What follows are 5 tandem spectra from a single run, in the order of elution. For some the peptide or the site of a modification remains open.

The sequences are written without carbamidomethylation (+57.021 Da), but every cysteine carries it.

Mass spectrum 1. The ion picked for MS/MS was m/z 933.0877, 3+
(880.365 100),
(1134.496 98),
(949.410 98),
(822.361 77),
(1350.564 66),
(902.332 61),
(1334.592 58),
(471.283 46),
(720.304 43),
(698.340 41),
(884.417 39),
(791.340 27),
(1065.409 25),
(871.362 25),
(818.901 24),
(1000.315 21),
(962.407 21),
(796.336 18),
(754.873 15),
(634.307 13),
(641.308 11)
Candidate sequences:
- LTVENS[Phospho]PKQEAGISEGQGTAGEEEEK | 0.55
- LT[Phospho]VENSPKQEAGISEGQGTAGEEEEK | 0.05
Too few site-determining ions to place the modification firmly.
Ion assignments, assuming the first: y6 = 720.304 | y7 = 791.340 | y9 = 949.410 | y11 = 1134.496 | b12 = 1334.592 | y13 = 1350.564

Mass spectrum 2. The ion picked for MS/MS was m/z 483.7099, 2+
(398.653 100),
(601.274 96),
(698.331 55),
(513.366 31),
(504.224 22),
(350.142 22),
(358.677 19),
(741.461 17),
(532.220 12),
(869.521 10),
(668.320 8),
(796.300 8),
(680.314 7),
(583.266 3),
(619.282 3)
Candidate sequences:
- GLPPS[Phospho]MER | 0.90
Ion assignments: y6++ = 398.653 | y4-H3PO4 = 504.224 | b5 = 532.220 | y5-H3PO4 = 601.274 | y6-H3PO4 = 698.331 | y6 = 796.300

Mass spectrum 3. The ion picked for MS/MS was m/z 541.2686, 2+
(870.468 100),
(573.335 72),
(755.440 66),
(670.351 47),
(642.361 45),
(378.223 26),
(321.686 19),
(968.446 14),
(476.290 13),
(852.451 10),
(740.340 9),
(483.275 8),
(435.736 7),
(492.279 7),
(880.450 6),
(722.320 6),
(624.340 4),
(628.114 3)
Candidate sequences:
- IDIS[Phospho]PSTLR | 0.98
Ion assignments: y6-H3PO4++ = 321.686 | y7-H3PO4++ = 378.223 | y8-H3PO4++ = 435.736 | y4 = 476.290 | precursor-H3PO4++ = 492.279 | y5 = 573.335 | y6-H3PO4 = 642.361 | y6-H2O = 722.320 | y6 = 740.340 | y7-H3PO4 = 755.440 | y8-H3PO4 = 870.468 | y8 = 968.446

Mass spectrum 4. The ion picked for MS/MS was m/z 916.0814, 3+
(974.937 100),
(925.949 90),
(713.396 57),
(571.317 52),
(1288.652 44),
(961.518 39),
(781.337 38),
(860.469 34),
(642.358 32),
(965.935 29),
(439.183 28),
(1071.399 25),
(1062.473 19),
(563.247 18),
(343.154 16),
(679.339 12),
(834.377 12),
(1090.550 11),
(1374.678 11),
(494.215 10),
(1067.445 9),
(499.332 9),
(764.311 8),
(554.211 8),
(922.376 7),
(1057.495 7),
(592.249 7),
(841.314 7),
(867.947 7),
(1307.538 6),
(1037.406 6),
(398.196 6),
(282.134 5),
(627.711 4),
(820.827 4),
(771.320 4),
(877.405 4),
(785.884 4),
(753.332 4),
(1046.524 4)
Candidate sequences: no reliable match

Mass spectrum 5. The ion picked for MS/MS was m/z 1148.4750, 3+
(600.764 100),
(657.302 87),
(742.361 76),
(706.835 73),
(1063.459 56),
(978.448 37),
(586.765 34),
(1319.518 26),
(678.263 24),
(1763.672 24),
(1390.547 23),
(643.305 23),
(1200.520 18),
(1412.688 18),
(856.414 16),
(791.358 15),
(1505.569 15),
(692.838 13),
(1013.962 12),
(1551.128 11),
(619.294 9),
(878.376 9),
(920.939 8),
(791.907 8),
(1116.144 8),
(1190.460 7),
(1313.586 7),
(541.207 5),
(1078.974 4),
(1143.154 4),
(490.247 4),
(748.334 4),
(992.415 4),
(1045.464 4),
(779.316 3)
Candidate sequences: none found

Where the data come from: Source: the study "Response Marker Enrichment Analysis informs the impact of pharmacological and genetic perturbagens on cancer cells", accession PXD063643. The sample was obtained from Homo sapiens. Digestion protease: trypsin. MS/MS acquired on Q Exactive.